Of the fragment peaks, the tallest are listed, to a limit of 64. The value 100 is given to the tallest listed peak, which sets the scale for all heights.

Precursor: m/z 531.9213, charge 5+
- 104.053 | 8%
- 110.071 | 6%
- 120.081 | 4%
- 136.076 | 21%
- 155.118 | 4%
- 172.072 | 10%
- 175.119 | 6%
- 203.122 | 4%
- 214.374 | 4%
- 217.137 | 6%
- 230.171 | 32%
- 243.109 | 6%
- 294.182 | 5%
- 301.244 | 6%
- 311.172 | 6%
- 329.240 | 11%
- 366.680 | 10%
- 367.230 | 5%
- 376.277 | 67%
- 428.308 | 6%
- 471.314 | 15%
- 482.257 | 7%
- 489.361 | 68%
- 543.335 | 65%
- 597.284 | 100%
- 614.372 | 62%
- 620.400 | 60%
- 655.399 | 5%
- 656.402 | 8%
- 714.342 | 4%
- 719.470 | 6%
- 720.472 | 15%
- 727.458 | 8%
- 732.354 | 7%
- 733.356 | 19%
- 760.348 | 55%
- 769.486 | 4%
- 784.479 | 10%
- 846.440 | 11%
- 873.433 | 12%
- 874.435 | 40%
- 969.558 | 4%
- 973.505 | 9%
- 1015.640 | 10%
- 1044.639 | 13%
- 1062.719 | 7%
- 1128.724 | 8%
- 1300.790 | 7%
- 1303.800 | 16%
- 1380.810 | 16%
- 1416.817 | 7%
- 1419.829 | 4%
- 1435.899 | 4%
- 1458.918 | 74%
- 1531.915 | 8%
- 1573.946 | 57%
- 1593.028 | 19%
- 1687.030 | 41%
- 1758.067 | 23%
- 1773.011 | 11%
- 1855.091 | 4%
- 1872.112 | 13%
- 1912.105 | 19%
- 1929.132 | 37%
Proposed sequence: [+229.1629]-VVDALGNAIDGK[+229.1629]GPIGSK[+229.1629]TR
Confidence: 99%
Competing matches: n/a
Monoisotopic mass: 2654.5688 Da
Explained intensity: 41%
Bonds covered: 12 of 19
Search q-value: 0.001
Residues the ladder does not order: G11-K12, G13-T19
Fragment assignments:
ion	m/z
y1	175.119
intact tag	230.171
internal GNA	243.109
a1	301.244
b1	329.240
b2	428.308
b3	543.335
b4	614.372
b5	727.458
b6	784.479
b8	969.558
y8	1044.639
y10	1458.918
y11	1573.946
y12	1687.030
y13	1758.067
y14-NH3	1855.091
y14	1872.112
y15-NH3	1912.105
y15	1929.132

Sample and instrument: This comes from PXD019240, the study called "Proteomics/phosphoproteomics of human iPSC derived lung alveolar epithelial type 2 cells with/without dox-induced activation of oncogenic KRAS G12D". This one is from Homo sapiens. Sample details: strain: iPSC line with NKX2-1 GFP and SFTPC tdTomato reporters; material: iPSC-derived alveolar epithelial type 2 cells; genotype: doxycycline-inducible KRAS G12D in AAVS1; extract: whole proteome; tmt mix: doxycycline vs vehicle. Cleaved with trypsin. Spectrometer: Q Exactive HF-X. Fragments with a clear isotope pattern were recalculated as singly charged ions.